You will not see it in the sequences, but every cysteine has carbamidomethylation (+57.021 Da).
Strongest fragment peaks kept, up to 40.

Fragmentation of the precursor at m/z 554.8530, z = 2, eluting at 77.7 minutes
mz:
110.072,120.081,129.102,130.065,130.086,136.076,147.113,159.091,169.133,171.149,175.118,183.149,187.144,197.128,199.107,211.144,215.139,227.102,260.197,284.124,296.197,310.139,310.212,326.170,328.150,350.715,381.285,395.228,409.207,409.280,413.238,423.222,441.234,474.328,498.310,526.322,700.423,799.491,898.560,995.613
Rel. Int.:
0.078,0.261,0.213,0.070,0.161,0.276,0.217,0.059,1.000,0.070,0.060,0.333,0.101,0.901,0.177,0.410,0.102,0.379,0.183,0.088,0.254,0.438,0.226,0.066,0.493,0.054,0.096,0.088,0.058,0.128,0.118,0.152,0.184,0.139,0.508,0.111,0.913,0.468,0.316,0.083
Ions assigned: 147.113 [y1 +K], 260.197 [y2 +L], 474.328 [y4 +TI], 700.423 [y6 +PE], 350.715 [y6^2+], 799.491 [y7 +V], 898.560 [y8 +V], 995.613 [y9 +P], 498.310 [y9^2+], 211.144 [b2 +LP], 310.212 [b3 +V], 409.280 [b4 +V], 129.102 [y1-H2O], 130.086 [y1-NH3], 183.149 [a2], 381.285 [a4], 169.133 [int PV-CO], 187.144 [int TI-CO], 197.128 [int PV], 199.107 [int PE-CO], 215.139 [int TI], 227.102 [int PE], 296.197 [int PVV], 310.139 [int PET-H2O], 326.170 [int VPE], 328.150 [int PET], 441.234 [int PETI]
Top candidate: LPVVPETILK
ID confidence: near certain, 99%
Modified residues: none
Chemical formula: C53H93N11O14
Error: +1.0 ppm
Matched intensity: 85%
Source protein: Large ribosomal subunit protein uL30 (bma-rpl-7, A0A0I9N3I6)
Protein positions: 12-21
Species: Brugia malayi
Measured neutral mass: 1107.691 Da

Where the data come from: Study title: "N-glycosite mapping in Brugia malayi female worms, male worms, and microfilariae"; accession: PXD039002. The specimen is from Brugia malayi. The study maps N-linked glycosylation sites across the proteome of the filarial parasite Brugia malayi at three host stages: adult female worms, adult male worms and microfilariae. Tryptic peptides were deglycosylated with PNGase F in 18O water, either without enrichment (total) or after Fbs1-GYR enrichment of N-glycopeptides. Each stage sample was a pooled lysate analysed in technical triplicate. Sample details: material: microfilariae; time: microfilariae; treatment: PNGase F deglycosylation in 18O water; extract: total tryptic peptides (no enrichment). For digestion, trypsin was used. Mass spectrometer Q Exactive, fragmentation HCD.